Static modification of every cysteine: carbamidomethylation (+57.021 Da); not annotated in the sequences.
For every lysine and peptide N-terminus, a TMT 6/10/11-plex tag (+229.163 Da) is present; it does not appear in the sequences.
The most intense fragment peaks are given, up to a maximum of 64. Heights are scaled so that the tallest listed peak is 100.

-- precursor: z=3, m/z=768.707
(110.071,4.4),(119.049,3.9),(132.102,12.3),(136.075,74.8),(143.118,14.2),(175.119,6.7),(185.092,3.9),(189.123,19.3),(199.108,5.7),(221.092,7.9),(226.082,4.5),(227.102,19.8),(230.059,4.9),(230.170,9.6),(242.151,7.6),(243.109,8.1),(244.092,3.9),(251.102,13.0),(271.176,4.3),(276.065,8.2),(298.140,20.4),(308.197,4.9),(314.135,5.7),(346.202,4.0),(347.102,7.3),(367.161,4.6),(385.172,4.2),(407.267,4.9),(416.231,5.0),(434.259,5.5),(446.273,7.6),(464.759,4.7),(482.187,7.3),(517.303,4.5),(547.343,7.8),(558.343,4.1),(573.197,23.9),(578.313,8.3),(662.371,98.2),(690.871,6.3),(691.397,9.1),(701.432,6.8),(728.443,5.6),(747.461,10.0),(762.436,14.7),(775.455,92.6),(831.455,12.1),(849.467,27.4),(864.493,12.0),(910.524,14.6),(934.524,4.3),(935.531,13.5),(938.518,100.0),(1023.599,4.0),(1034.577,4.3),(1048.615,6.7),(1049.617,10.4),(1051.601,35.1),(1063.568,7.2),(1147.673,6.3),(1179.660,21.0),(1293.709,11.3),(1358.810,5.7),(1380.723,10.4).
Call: GFLDLYLQNSPEACDYGL
Chance of being right: 0.99
Other candidates: -
Formula: C101[13C]4H155N22[15N]O33S; Monoisotopic mass: 2303.0983 Da; Share of listed intensity explained: 70%; Backbone bonds with an ion: 11 of 17; Protein match: Glutathione-dependent dehydroascorbate reductase (GSTO1, A0ABI7VZF3); Observed mass: 2303.099 Da
Marked peaks: 938.518 (b6), 662.371 (b4), 775.455 (b5), 136.075 (Y immonium), 1051.601 (b7), 573.197 (int PEACD), 1179.660 (b8), 298.140 (int PEA), 227.102 (int PE), 189.123 (y2), 910.524 (a6), 132.102 (y1), 1293.709 (b9), 1380.723 (b10), 747.461 (a5), 230.170 (intact tag), 276.065 (int CD), 243.109 (int QN), 221.092 (int YG), 547.343 (b3), 242.151 (int LQ), 347.102 (int ACD), 199.108 (int PE-CO), 314.135 (int SPE), 434.259 (b2), 385.172 (int SPEA), 185.092 (int SP)
Another precursor seems to contribute: ANYLASPPLVIAYAIAGTIR, charge 3, m/z 768.45; its peaks: 175.119 (y1), 446.273 (y4), 578.313 (b3), 691.397 (b4), 701.432 (y7), 762.436 (b5), 849.467 (b6), 864.493 (y8), 935.531 (y9), 1048.615 (y10)

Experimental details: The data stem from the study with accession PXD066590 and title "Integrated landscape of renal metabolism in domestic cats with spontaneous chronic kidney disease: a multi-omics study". The sample was prepared from Felis catus. Sample conditions: material: kidney medulla. Digest: trypsin. The instrument in this experiment was Orbitrap Fusion Lumos.